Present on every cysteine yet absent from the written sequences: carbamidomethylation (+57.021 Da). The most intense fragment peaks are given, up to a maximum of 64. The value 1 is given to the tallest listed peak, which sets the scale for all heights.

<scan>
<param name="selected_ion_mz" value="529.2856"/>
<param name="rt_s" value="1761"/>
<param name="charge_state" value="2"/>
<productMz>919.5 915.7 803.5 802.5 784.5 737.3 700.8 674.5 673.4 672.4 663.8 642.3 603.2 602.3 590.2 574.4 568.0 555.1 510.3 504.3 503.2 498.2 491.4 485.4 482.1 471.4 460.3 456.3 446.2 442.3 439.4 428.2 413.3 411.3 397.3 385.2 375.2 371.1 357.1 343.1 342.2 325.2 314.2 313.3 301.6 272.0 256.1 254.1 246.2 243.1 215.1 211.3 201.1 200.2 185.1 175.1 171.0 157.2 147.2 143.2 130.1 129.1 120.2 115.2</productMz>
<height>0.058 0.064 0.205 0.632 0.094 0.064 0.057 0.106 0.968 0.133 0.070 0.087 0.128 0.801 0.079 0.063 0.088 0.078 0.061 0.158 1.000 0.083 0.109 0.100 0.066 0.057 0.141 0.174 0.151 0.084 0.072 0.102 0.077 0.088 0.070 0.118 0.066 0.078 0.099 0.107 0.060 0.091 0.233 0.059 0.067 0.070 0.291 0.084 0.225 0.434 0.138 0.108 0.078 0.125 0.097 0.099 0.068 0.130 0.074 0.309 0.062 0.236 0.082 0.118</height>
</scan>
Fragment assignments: 143.2 (b2), 157.2 (y1-H2O), 175.1 (y1), 243.1 (y5-H2O(2+)), 246.2 (y2), 256.1 (b3), 301.6 (y6(2+)), 375.2 (y3), 385.2 (b4), 446.2 (y4), 456.3 (b5), 503.2 (y5), 504.3 (y5 M+1), 602.3 (y6), 603.2 (y6 M+1), 673.4 (y7), 674.5 (y7 M+1), 784.5 (y8-H2O or a9), 802.5 (y8), 803.5 (y8 M+1)
What it could be:
1. AAIEAVGAEAR - 99%
Calculated monoisotopic mass: 1056.5564 Da
Share of listed intensity explained: 61%

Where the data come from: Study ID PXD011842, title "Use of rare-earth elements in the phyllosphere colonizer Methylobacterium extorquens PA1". The origin of the sample is Methylorubrum extorquens PA1. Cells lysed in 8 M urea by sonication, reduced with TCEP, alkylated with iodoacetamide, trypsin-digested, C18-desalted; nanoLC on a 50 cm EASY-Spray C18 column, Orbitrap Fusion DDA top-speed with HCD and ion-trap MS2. Sample details: strain: PA1; material: bacterial cells. Cleaved with trypsin. The mass spectrometer used was Orbitrap Fusion, with HCD as the fragmentation method. Low-resolution MS/MS; allow 0.5 m/z on fragment masses.